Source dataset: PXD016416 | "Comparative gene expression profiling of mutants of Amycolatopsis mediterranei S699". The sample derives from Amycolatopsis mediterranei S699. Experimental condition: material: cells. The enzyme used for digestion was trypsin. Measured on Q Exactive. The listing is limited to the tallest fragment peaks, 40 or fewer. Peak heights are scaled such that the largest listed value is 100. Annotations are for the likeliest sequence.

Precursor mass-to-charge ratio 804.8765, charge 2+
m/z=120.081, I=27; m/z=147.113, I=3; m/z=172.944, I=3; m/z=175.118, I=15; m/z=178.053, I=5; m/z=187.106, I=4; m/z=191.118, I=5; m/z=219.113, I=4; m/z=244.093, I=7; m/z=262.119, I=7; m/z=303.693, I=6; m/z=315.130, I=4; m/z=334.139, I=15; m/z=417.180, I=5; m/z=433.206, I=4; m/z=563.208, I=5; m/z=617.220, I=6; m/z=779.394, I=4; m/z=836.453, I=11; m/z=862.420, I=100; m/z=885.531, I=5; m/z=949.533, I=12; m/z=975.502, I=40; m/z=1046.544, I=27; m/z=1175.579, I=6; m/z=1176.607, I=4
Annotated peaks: immonium F at 120.081 | y1 at 175.118 | int(NE) at 244.093 | int(FN) at 262.119 | int(NEA) at 315.130 | b5 at 563.208 | b6-NH3 at 617.220 | y7 at 862.420 | y8 at 975.502 | y9 at 1046.544 | y10 at 1175.579
Best candidate: GDFNEAIGPAFWER (prob. 0.90)
Mods: none
Chemical formula: C74H101N19O22
Calculated monoisotopic mass: 1607.7369 Da
Precursor mass error: +1.0 ppm
Intensity explained: 73%
Cleavages seen: 5 of 13
Taxon: Amycolatopsis mediterranei
Residues the ladder does not order: G1-N4, G8-E13
Probably mixed in: AFDVQVLGTM(+15.99)GLLTK, 2+, precursor 804.93. Ions: y1 at 147.113 | b2 at 219.113 | b3 at 334.139 | b4 at 433.206 | y8 at 836.453 | y9 at 949.533